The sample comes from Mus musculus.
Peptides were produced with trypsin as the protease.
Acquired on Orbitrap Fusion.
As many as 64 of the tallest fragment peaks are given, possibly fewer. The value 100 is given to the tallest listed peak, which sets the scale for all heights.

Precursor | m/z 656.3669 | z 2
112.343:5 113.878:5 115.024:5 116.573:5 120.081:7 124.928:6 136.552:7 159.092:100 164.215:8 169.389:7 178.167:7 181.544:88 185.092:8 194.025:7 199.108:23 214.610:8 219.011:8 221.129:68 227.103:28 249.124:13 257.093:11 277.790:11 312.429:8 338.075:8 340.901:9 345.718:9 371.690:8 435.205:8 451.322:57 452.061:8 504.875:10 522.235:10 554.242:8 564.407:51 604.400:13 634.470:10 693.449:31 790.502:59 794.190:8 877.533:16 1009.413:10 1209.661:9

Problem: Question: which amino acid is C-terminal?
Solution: That is lysine (K).

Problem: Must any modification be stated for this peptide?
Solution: Yes, this peptide has a TMTpro tag on K8.

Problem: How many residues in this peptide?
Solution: Residue count: 8.

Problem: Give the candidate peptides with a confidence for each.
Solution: TFWSPELK[TMTpro] (prob. 99%)

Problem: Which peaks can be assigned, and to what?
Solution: 159.092: Imm-W, 221.129: a2, 790.502: y4, 451.322: y1, 564.407: y2, 693.449: y3, 227.103: int(PE), 199.108: int(PE-28), 877.533: y5, 249.124: b2, 522.235: b4, 435.205: b3, 185.092: int(SP), 120.081: Imm-F